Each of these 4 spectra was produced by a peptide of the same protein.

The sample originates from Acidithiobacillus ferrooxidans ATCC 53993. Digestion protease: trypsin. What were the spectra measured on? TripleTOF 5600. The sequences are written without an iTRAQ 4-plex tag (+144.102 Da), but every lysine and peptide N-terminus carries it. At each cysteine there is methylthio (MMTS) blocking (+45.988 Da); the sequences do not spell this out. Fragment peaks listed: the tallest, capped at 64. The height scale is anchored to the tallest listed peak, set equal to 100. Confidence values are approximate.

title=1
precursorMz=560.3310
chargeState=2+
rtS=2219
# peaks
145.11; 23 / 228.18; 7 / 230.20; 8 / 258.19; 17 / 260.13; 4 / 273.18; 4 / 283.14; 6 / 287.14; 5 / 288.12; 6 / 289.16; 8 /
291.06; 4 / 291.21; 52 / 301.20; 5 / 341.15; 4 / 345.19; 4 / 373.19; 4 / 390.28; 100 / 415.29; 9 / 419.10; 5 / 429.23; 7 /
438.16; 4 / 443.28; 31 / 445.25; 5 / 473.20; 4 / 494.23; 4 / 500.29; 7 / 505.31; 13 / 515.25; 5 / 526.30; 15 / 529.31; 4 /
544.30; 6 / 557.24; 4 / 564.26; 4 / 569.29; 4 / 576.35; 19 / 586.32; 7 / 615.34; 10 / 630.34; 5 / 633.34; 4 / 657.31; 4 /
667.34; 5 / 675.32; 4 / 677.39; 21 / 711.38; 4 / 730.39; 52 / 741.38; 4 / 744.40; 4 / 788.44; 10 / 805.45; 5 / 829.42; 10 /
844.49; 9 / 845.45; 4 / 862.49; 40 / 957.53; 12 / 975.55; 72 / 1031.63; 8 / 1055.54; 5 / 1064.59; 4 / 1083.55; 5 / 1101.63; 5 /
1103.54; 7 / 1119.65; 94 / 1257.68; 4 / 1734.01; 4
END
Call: LGQTADVK
Est. probability: 99%
Not ruled out: n/a
Interpreted peaks: [(390.28, "y2"), (291.21, "y1"), (730.39, "b6"), (862.49, "y7"), (443.28, "b3"), (145.11, "whole tag"), (677.39, "y5"), (576.35, "y4"), (258.19, "b1"), (526.30, "b4-H2O"), (505.31, "y3"), (788.44, "y6-NH3"), (805.45, "y6"), (845.45, "y7-NH3")]

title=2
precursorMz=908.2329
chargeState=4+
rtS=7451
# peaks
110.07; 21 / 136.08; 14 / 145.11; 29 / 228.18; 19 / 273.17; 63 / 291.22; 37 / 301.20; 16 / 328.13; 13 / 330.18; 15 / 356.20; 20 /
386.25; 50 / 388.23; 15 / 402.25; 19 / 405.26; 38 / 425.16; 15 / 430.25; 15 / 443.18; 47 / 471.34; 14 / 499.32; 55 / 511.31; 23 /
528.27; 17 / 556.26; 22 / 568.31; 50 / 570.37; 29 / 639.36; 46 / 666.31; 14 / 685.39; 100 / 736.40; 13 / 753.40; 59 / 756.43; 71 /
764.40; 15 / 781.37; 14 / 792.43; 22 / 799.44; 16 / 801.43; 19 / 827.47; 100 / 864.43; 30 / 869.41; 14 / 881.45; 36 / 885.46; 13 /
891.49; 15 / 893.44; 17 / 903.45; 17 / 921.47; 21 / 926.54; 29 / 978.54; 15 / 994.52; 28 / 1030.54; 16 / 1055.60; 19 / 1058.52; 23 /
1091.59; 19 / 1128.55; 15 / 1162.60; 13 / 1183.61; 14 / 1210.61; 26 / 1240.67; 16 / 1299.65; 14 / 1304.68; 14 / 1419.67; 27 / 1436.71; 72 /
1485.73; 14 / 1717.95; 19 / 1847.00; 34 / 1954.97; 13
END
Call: QILADAAVEQYVKEHPIPETDIQNAYNK
Est. probability: 99%
Not ruled out: n/a
Interpreted peaks: [(685.39, "b5"), (827.47, "b7"), (1436.71, "y11"), (756.43, "b6"), (273.17, "b1"), (753.40, "y5"), (386.25, "b2"), (568.31, "y3"), (443.18, "PETD internal"), (639.36, "y4"), (405.26, "y2"), (291.22, "y1"), (881.45, "y6"), (1847.00, "b14"), (864.43, "y6-NH3"), (570.37, "b4"), (926.54, "b8"), (1419.67, "y11-NH3"), (1210.61, "y9"), (556.26, "PETDI internal"), (110.07, "immonium H"), (1055.60, "b9"), (1717.95, "b13"), (388.23, "y2-NH3"), (471.34, "a3"), (136.08, "immonium Y")]

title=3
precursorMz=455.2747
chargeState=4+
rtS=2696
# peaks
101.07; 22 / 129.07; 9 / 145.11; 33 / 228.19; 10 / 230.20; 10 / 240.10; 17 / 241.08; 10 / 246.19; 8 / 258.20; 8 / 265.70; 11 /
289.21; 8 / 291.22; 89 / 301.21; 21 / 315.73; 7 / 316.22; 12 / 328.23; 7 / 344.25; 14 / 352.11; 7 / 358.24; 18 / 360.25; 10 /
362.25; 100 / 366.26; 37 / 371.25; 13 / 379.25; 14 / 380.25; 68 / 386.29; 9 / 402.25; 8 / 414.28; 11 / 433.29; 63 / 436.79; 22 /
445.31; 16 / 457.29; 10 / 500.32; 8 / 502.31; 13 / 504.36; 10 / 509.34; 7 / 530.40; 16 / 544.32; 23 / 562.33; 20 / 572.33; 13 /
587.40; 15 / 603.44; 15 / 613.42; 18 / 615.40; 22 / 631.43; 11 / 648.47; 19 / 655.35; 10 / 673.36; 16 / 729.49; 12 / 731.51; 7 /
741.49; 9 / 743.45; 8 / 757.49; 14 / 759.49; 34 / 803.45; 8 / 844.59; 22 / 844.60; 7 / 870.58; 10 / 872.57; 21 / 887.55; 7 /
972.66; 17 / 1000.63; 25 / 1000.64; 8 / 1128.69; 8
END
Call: IKTQLQQQEAAK
Est. probability: 99%
Not ruled out: n/a
Interpreted peaks: [(362.25, "y2"), (291.22, "y1"), (380.25, "b4²⁺"), (433.29, "y3"), (759.49, "b4"), (145.11, "whole tag"), (544.32, "y4-H2O"), (436.79, "b5²⁺"), (844.59, "a5"), (872.57, "b5"), (562.33, "y4"), (613.42, "b3-H2O"), (530.40, "b2"), (673.36, "y5-NH3"), (603.44, "a3"), (371.25, "b4-H2O²⁺"), (502.31, "KTQ internal"), (316.22, "b3²⁺"), (265.70, "b2²⁺"), (631.43, "b3"), (230.20, "a1"), (741.49, "b4-H2O"), (1128.69, "b7"), (258.20, "b1"), (1000.64, "b6")]

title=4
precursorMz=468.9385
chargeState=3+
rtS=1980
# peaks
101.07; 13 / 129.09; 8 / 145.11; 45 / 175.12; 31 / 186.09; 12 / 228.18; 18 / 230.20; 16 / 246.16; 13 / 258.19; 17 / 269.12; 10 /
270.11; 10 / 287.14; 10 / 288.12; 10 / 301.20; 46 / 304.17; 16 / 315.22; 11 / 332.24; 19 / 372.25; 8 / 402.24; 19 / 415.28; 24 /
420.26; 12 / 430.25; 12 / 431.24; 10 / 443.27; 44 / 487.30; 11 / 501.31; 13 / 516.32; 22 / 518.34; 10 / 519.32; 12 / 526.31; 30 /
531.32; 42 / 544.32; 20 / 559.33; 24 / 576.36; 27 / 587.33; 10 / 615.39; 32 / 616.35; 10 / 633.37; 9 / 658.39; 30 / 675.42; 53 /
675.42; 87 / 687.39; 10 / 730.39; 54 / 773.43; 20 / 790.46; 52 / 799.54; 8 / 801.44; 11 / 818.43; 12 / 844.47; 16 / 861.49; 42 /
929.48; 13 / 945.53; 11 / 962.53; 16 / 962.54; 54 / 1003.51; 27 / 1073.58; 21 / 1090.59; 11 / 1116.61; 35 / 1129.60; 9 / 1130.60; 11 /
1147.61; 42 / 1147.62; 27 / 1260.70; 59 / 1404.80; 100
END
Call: LGQTADVKER
Est. probability: 99%
Not ruled out: n/a
Interpreted peaks: [(675.42, "y4"), (730.39, "b6"), (962.54, "y7"), (790.46, "y5"), (145.11, "whole tag"), (443.27, "b3"), (861.49, "y6"), (175.12, "y1"), (526.31, "b4-H2O"), (658.39, "y4-NH3"), (576.36, "y3"), (1147.62, "y9"), (415.28, "a3"), (559.33, "y3-NH3"), (1073.58, "y8-NH3"), (544.32, "b4"), (773.43, "y5-NH3"), (258.19, "b1"), (230.20, "a1"), (844.47, "y6-NH3"), (304.17, "y2"), (101.07, "immonium Q"), (186.09, "GQ internal"), (1090.59, "y8"), (315.22, "b2"), (1130.60, "y9-NH3"), (487.30, "DVK internal"), (431.24, "y6²⁺"), (287.14, "y2-NH3"), (1129.60, "y9-H2O")]

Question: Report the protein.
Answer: peptidylprolyl isomerase (DN052_05660, A0A2W1K680).

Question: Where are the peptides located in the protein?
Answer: LGQTADVK (76-83), LGQTADVKER (76-85), QILADAAVEQYVKEHPIPETDIQNAYNK (92-119), IKTQLQQQEAAK (232-243).

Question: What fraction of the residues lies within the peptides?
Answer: Sequence coverage: 50/258 residues, 19%.